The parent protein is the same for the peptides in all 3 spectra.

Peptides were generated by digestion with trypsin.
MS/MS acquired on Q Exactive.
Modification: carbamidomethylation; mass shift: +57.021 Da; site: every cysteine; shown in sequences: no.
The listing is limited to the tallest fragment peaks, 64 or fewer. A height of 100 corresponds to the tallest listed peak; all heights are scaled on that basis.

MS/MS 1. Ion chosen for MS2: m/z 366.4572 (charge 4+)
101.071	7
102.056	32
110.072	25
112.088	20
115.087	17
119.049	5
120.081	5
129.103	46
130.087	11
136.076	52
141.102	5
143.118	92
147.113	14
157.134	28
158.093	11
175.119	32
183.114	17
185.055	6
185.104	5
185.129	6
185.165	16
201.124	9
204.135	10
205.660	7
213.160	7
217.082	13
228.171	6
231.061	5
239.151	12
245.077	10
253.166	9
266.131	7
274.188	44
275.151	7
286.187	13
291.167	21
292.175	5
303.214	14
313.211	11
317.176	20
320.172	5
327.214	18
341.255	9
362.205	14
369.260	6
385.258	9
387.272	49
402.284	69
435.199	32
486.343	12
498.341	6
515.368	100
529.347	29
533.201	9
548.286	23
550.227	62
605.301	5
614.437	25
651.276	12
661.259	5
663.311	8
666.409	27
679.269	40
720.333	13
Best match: GIRYDDEVIVRK
Assignment confidence: firm, 99%
Ion assignments:
101.071	7	?
102.056	32	E immonium
110.072	25	?
112.088	20	R-NH3 immonium
115.087	17	?
119.049	5	?
120.081	5	?
129.103	46	y1-H2O+
130.087	11	y1-NH3+
136.076	52	Y immonium
141.102	5	?
143.118	92	a2+
147.113	14	y1+
157.134	28	?
158.093	11	?
175.119	32	?
183.114	17	?
185.055	6	?
185.104	5	?
185.129	6	?
185.165	16	?
201.124	9	?
204.135	10	?
205.660	7	?
213.160	7	?
217.082	13	?
228.171	6	?
231.061	5	?
239.151	12	?
245.077	10	?
253.166	9	?
266.131	7	?
274.188	44	?
275.151	7	?
286.187	13	y2-NH3+
291.167	21	?
292.175	5	?
303.214	14	y2+
313.211	11	?
317.176	20	?
320.172	5	?
327.214	18	b3+
341.255	9	?
362.205	14	?
369.260	6	IVR internal
385.258	9	y3-NH3+
387.272	49	?
402.284	69	y3+
435.199	32	RYD internal
486.343	12	?
498.341	6	y4-NH3+
515.368	100	y4+
529.347	29	?
533.201	9	?
548.286	23	IRYD internal
550.227	62	RYDD internal
605.301	5	b5+
614.437	25	y5+
651.276	12	?
661.259	5	?
663.311	8	?
666.409	27	?
679.269	40	?
720.333	13	b6+

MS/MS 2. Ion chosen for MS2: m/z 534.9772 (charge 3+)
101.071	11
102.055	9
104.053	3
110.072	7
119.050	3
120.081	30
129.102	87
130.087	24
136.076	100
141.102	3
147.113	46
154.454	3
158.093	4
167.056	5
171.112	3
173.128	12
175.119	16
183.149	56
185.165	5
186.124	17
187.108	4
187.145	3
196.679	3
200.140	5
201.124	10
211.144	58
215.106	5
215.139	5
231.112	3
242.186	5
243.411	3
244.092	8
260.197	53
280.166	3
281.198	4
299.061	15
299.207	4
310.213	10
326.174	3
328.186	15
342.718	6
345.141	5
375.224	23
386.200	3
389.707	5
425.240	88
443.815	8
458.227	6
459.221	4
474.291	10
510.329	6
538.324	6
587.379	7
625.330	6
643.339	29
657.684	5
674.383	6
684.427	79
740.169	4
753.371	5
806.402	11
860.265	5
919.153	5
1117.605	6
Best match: GKLTQDYLPLVDIK
Assignment confidence: firm, 99%
Ion assignments:
101.071	11	Q immonium
102.055	9	?
104.053	3	?
110.072	7	?
119.050	3	?
120.081	30	?
129.102	87	y1-H2O+
130.087	24	y1-NH3+
136.076	100	Y immonium
141.102	3	b3-H2O++
147.113	46	y1+
154.454	3	?
158.093	4	?
167.056	5	?
171.112	3	?
173.128	12	?
175.119	16	?
183.149	56	LP-CO internal
185.165	5	?
186.124	17	b2+
187.108	4	?
187.145	3	LT-CO internal
196.679	3	?
200.140	5	?
201.124	10	?
211.144	58	LP internal
215.106	5	?
215.139	5	LT internal
231.112	3	?
242.186	5	y2-H2O+
243.411	3	?
244.092	8	QD internal
260.197	53	y2+
280.166	3	?
281.198	4	b3-H2O+
299.061	15	?
299.207	4	b3+
310.213	10	PLV internal
326.174	3	?
328.186	15	LVD internal
342.718	6	y6++
345.141	5	TQD internal
375.224	23	y3+
386.200	3	?
389.707	5	?
425.240	88	PLVD internal
443.815	8	?
458.227	6	LTQD internal
459.221	4	?
474.291	10	y4+
510.329	6	?
538.324	6	PLVDI internal
587.379	7	y5+
625.330	6	b6-H2O+
643.339	29	b6+
657.684	5	?
674.383	6	?
684.427	79	y6+
740.169	4	?
753.371	5	?
806.402	11	b7+
860.265	5	?
919.153	5	?
1117.605	6	?

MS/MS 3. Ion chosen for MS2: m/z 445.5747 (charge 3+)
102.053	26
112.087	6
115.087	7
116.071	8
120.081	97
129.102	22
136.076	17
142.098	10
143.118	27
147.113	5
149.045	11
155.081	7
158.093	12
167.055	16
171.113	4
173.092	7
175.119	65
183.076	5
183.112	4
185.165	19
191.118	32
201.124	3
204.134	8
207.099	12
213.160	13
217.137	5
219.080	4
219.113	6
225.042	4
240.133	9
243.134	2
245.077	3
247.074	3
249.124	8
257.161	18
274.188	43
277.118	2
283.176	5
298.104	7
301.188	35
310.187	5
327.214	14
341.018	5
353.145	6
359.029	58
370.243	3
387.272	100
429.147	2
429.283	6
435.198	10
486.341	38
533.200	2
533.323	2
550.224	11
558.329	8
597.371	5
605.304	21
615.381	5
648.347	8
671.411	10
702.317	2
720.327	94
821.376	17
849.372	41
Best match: GIRYDDEVIVR
Assignment confidence: firm, 99%
Ion assignments:
102.053	26	?
112.087	6	R-NH3 immonium
115.087	7	?
116.071	8	?
120.081	97	?
129.102	22	?
136.076	17	Y immonium
142.098	10	?
143.118	27	a2+
147.113	5	?
149.045	11	?
155.081	7	?
158.093	12	y1-NH3+
167.055	16	?
171.113	4	b2+
173.092	7	?
175.119	65	y1+
183.076	5	?
183.112	4	?
185.165	19	VI-CO internal
191.118	32	?
201.124	3	?
204.134	8	?
207.099	12	?
213.160	13	VI internal
217.137	5	?
219.080	4	?
219.113	6	?
225.042	4	?
240.133	9	?
243.134	2	?
245.077	3	DE internal
247.074	3	?
249.124	8	?
257.161	18	y2-NH3+
274.188	43	y2+
277.118	2	?
283.176	5	?
298.104	7	?
301.188	35	?
310.187	5	b3-NH3+
327.214	14	b3+
341.018	5	?
353.145	6	?
359.029	58	?
370.243	3	y3-NH3+
387.272	100	y3+
429.147	2	?
429.283	6	?
435.198	10	RYD internal
486.341	38	y4+
533.200	2	?
533.323	2	?
550.224	11	RYDD internal
558.329	8	?
597.371	5	y5-H2O+
605.304	21	b5+
615.381	5	y5+
648.347	8	?
671.411	10	?
702.317	2	b6-H2O+
720.327	94	b6+
821.376	17	a7+
849.372	41	b7+
Likely also present: AFEADMLEKPGK, 3+, precursor 445.89. Ions: y1+ 147.113, y2+ 204.134, b2+ 219.113, y3+ 301.188, y4+ 429.283, y5+ 558.329, y6+ 671.411

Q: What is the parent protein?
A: Large ribosomal subunit protein uL6 (rplF, A0A0B7H039, Treponema phagedenis).

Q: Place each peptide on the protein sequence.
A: GKLTQDYLPLVDIK (31-44), GIRYDDEVIVR (161-171), GIRYDDEVIVRK (161-172).

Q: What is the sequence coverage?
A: 15%, that is 26 of 179 residues.